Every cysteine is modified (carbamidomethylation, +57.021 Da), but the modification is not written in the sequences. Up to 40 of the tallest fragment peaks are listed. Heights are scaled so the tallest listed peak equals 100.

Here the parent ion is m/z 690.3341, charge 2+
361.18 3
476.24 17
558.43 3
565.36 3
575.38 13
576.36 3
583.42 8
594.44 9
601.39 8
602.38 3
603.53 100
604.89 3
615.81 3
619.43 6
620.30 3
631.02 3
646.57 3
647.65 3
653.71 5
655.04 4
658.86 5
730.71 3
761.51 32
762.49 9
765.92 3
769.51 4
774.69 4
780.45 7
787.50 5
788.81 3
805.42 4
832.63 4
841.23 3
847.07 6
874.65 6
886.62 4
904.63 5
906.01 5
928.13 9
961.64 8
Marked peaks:
603.53: y10(2+)
761.51: y6
476.24: y4
575.38: y5
762.49: y6 isotope
594.44: y10-H2O(2+)
961.64: y8
601.39: b6-H2O
874.65: y7
619.43: b6
904.63: b8
787.50: b7-H2O
886.62: b8-H2O
805.42: b7
576.36: y5 isotope
558.43: y5-NH3
620.30: b6 isotope
602.38: b6-H2O isotope
361.18: y3
Candidate: SSPFSIWVN(deam)GER
Reliability: high, 98%
Chemical formula: C62H90N16O20
Monoisotopic mass: 1378.6517 Da
Precursor mass error: +1.4 ppm
Intensity explained: 72%
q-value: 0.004
Measured neutral mass: 1378.654 Da
Residues the ladder does not order: P3-F4, G10-R12

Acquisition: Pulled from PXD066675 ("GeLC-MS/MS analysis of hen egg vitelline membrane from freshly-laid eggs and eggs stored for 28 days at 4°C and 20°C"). Taxonomy: Gallus gallus. The study asks how the proteome of the hen egg vitelline membrane changes during 28 days of egg storage at 4 °C and at 20 °C. Membranes from freshly laid eggs and from stored eggs were pooled (six pools of four eggs per condition) and analysed by label-free GeLC-MS/MS in technical triplicate. Experimental condition: strain: Lohmann Tradition laying hens; material: egg vitelline membrane; time: 28 days storage; treatment: storage at 20 °C. Protease: trypsin. Instrument of acquisition: LTQ Orbitrap Velos. MS2 resolution: low (0.5 m/z tolerance).